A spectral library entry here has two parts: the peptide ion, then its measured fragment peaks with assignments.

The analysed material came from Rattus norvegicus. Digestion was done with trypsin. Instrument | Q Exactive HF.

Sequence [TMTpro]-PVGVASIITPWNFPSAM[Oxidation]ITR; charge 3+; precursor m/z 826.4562
120.081 ... 0.06 Imm-F; 125.071 ... 0.06; 136.076 ... 0.04; 159.092 ... 0.08 Imm-W; 173.128 ... 0.03; 175.119 ... 0.05 y(1)
187.144 ... 0.03 int(IT-28); 215.139 ... 0.09 int(IT); 256.144 ... 0.14 int(PW-28); 276.167 ... 0.03 y(2); 284.139 ... 0.16 int(PW); 297.155 ... 0.03
301.130 ... 0.03 int(WN); 305.215 ... 0.04 whole tag; 348.257 ... 0.03; 398.182 ... 0.18 int(PWN); 451.320 ... 0.08; 473.341 ... 0.03 a(2)
501.336 ... 0.15 b(2); 517.256 ... 0.05; 545.251 ... 0.07 int(PWNF); 557.354 ... 0.03; 558.357 ... 0.45 b(3); 629.431 ... 0.08 a(4)
630.357 ... 0.03 y(6)-64; 646.298 ... 0.03; 657.426 ... 0.61 b(4); 694.356 ... 0.05 y(6); 705.410 ... 0.04; 710.384 ... 0.03
727.410 ... 0.44 y(7)-64; 728.463 ... 0.47 b(5); 787.500 ... 0.05 a(6); 791.408 ... 0.54 y(7); 796.482 ... 0.04; 797.484 ... 0.97 b(6)-18
814.494 ... 0.03; 815.495 ... 0.78 b(6); 819.453 ... 0.05; 874.478 ... 0.18 y(8)-64; 900.584 ... 0.07 a(7); 910.568 ... 0.39 b(7)-18
928.579 ... 0.34 b(7); 930.522 ... 0.03; 938.476 ... 0.18 y(8); 971.496 ... 0.03; 988.521 ... 0.24 y(9)-64; 1041.663 ... 0.22 b(8)
1052.519 ... 0.21 y(9); 1098.698 ... 0.03; 1124.701 ... 0.06 b(9)-18; 1142.711 ... 0.24 b(9); 1174.600 ... 0.13 y(10)-64; 1215.592 ... 0.02
1238.599 ... 0.09 y(10); 1254.627 ... 0.06; 1271.654 ... 1.00 y(11)-64; 1318.628 ... 0.05 y(11)-17; 1328.675 ... 0.07; 1335.652 ... 0.46 y(11)
1372.701 ... 0.24 y(12)-64; 1436.699 ... 0.13 y(12); 1485.786 ... 0.12 y(13)-64; 1549.782 ... 0.04 y(13)
Reliability: 0.99

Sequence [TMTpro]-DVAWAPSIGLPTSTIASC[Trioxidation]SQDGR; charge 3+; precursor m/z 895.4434
120.081 ... 0.25; 136.076 ... 0.16; 159.092 ... 0.15 Imm-W; 167.081 ... 0.07; 175.119 ... 0.10 y(1); 185.092 ... 0.09
230.170 ... 0.07; 232.140 ... 0.33 y(2); 235.108 ... 0.05; 240.098 ... 0.07; 258.108 ... 0.11; 277.118 ... 0.05
300.156 ... 0.07; 305.214 ... 0.09 whole tag; 322.221 ... 0.05; 323.225 ... 0.98; 347.167 ... 0.18 y(3); 348.257 ... 0.08
355.198 ... 0.12 int(PSIG); 418.299 ... 0.09; 420.241 ... 0.07 b(1); 424.235 ... 0.05; 440.285 ... 0.07; 451.320 ... 0.26
475.226 ... 0.24 y(4); 508.341 ... 0.08; 519.309 ... 0.07 b(2); 522.357 ... 0.09; 562.258 ... 0.40 y(5); 570.308 ... 0.05
578.329 ... 0.12; 580.363 ... 0.07; 590.347 ... 0.30 b(3); 705.386 ... 0.06; 713.253 ... 0.09 y(6); 718.405 ... 0.07
741.393 ... 0.33; 748.433 ... 0.12 a(4); 776.426 ... 0.46 b(4); 800.285 ... 0.07 y(7); 812.465 ... 0.07; 840.461 ... 0.55
846.461 ... 0.06; 847.463 ... 1.00 b(5); 853.458 ... 0.07; 871.320 ... 0.11 y(8); 911.498 ... 0.57; 1013.539 ... 0.08 b(7)-18
1024.582 ... 0.31; 1031.549 ... 0.07 b(7); 1139.610 ... 0.39; 1201.655 ... 0.15 b(9); 1209.629 ... 0.06; 1286.673 ... 0.09
1314.740 ... 0.09 b(10); 1370.585 ... 0.13 y(13); 1415.717 ... 0.13; 1417.821 ... 0.07; 1629.852 ... 0.10; 1633.858 ... 0.07
1660.889 ... 0.05; 1672.818 ... 0.20; 1767.914 ... 0.06; 1866.980 ... 0.07
Reliability: 0.90

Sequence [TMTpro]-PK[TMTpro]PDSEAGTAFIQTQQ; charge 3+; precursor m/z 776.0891
119.081 ... 0.03; 120.081 ... 0.14 Imm-F; 147.076 ... 0.14 y(1); 195.076 ... 0.04; 212.103 ... 0.07 int(QT-18); 213.087 ... 0.03 int(PD)
230.114 ... 0.11 int(QT); 230.170 ... 0.03; 233.165 ... 0.02; 233.180 ... 0.02; 240.098 ... 0.03; 241.082 ... 0.05
242.150 ... 0.03 int(IQ); 257.124 ... 0.11 y(2)-18; 258.109 ... 0.11 y(2)-17; 275.135 ... 0.04 y(2); 298.104 ... 0.03; 305.214 ... 0.03 whole tag
323.135 ... 0.02; 359.156 ... 0.03 y(3)-17; 376.182 ... 0.04 y(3); 486.231 ... 0.02 y(4)-18; 682.426 ... 0.02; 834.569 ... 0.17 b(2)
938.550 ... 0.02; 996.597 ... 0.05; 1034.597 ... 0.22; 1035.074 ... 0.09; 1046.649 ... 0.17 b(4); 1133.681 ... 0.03 b(5)
1193.677 ... 0.14; 1231.677 ... 0.04; 1262.724 ... 0.20 b(6); 1330.686 ... 0.02; 1333.761 ... 0.15 b(7); 1390.783 ... 0.19 b(8)
1395.668 ... 0.02; 1401.731 ... 0.03; 1405.740 ... 0.05; 1447.804 ... 0.07; 1463.837 ... 0.09 a(9); 1473.821 ... 0.28 b(9)-18
1491.830 ... 0.46 b(9); 1516.861 ... 0.04; 1518.842 ... 0.07; 1525.818 ... 0.02; 1534.872 ... 0.09 a(10); 1544.856 ... 0.34 b(10)-18
1549.799 ... 0.04; 1552.811 ... 0.03; 1562.867 ... 1.00 b(10); 1663.924 ... 0.03; 1681.940 ... 0.20 a(11); 1691.926 ... 0.04 b(11)-18
1709.935 ... 0.64 b(11); 1795.024 ... 0.03 a(12); 1823.020 ... 0.13 b(12); 1951.079 ... 0.04 b(13); 2034.126 ... 0.02 b(14)-18; 2085.144 ... 0.03
2089.160 ... 0.02; 2166.116 ... 0.02; 2228.273 ... 0.19; 2246.283 ... 0.06
Reliability: 0.99